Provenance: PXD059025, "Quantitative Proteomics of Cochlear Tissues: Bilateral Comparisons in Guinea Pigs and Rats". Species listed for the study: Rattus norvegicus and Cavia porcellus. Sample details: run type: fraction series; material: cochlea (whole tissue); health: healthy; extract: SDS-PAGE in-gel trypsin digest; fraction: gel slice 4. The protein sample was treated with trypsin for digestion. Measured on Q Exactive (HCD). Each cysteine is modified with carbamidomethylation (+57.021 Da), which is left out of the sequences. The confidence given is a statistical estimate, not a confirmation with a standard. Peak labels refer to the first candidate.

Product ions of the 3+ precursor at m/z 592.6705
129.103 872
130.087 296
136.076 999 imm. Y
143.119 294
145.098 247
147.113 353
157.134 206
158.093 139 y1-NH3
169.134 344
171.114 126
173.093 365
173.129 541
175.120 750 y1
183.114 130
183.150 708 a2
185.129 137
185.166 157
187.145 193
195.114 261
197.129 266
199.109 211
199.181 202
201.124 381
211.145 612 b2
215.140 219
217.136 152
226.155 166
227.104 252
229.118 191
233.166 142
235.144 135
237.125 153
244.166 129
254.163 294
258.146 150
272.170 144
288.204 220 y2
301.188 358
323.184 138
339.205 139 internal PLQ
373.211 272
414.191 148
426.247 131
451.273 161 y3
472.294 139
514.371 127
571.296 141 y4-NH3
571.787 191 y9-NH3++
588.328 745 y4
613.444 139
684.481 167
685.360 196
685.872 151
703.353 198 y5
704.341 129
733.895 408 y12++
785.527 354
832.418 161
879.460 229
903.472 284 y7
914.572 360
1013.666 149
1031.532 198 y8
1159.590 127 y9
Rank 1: LPVPPLQQSLDHYLR
How sure: almost certain
Lower-ranked matches: nothing close
Modified residues: none; Elemental formula: C82H130N22O22; Calculated mass: 1774.9730 Da; Precursor error: +9.4 ppm; Matched intensity: 35%; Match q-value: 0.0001; From protein: Carnitine O-acetyltransferase (CRAT, H0W270); Residues: 38-52; Measured neutral mass: 1774.990 Da; Order taken from the database: L1-P2, P4-L6, S9-L10